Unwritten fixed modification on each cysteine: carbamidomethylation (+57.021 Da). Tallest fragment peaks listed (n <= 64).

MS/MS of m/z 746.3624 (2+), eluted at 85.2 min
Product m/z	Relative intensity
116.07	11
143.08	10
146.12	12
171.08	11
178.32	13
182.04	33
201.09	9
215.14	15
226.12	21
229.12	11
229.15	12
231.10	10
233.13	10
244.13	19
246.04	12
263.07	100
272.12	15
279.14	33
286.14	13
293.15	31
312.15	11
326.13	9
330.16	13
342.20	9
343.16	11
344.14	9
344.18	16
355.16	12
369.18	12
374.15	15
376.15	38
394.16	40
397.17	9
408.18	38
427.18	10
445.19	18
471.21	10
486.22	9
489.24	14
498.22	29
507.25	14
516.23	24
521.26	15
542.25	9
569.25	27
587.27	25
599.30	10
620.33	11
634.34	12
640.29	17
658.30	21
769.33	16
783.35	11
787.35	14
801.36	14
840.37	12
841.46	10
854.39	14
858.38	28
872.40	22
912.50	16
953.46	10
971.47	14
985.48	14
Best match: unknown

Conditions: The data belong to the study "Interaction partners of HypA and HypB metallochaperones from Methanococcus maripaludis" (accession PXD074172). The sample is from Methanococcus maripaludis. The sample: material: Strep-Tactin affinity-purified protein complexes. Digestion enzyme: trypsin. Acquisition instrument: Orbitrap Fusion Lumos.